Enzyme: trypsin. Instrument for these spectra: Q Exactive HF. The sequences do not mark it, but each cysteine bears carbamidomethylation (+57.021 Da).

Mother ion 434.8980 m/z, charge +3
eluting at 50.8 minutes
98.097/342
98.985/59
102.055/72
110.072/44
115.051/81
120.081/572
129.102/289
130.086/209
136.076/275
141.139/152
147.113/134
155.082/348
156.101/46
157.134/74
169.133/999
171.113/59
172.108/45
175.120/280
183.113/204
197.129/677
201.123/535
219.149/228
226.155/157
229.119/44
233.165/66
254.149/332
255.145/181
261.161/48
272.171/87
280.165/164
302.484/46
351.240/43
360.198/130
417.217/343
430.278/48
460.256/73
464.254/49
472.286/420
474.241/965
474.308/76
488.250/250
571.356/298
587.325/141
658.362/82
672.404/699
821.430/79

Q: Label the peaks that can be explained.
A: 102.055 a1, 136.076 Y immonium, 175.120 y1, 201.123 a2, 229.119 b2, 254.149 VPG internal, 360.198 y4, 417.217 y5, 464.254 b5-H2O, 474.241 y6, 488.250 PGVYA internal, 587.325 y7, 658.362 y8, 821.430 y9

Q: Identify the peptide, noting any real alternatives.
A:
- EVPGVYALGGGGAR: 99%

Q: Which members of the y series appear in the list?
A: y1, y4, y5, y6, y7, y8 and y9.

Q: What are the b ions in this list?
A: b2.